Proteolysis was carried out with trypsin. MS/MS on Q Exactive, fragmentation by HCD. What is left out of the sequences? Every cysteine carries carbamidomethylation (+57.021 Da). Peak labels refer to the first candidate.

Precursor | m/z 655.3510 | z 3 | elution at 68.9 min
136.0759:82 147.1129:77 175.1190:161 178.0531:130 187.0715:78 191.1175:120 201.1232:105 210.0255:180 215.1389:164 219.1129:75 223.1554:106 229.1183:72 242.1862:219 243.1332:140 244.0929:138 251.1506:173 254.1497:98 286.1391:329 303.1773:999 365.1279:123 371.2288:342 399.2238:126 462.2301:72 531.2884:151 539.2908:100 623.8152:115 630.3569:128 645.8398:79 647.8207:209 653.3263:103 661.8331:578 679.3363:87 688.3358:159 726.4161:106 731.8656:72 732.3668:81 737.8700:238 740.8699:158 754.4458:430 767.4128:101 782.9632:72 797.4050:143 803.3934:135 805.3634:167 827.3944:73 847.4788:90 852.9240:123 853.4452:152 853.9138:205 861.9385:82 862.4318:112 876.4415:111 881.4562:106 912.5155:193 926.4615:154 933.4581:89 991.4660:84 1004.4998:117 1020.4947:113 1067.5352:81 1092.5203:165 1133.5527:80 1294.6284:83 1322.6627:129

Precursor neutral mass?
1963.031 Da [(m/z − 1.00728) × 3].

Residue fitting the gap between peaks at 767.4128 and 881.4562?
The residue mass of asparagine (N) is 114.0429, which matches the gap of 114.0434.

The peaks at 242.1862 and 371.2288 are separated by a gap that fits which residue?
Observed difference: 129.0426. Matching residue: glutamate (E). Residue mass: 129.0426.

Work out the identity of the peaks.
y1 +R (175.12), y2 +Q (303.18), y4 +ID (531.29), y5 +V (630.36), y6 +H (767.41), y7 +N (881.46), y8 +W (1067.54), y11 +PGT (1322.66), y11++ (661.83), y13++ +GT (740.87), y14++ +L (797.41), y15++ +E (861.94), b2 +LK (242.19), b3 +E (371.23), y11-NH3++ (653.33), y13-H2O++ (731.87), y15-H2O++ (852.92), y13-H2O++ M+1 (732.37)

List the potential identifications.
LKELGTPGTWNHVIDQR - firm

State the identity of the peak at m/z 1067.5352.
The ion y8 gives the peak at m/z 1067.5352; it corresponds to the last 8 residues (WNHVIDQR), charge 1+.

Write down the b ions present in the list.
b2 and b3.

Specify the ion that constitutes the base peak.
m/z 303.1773 represents y2, namely the last 2 residues (QR), charge 1+.

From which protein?
Aspartate aminotransferase (NEMVEDRAFT_v1g246662, A7SPW2), residues 340 to 356.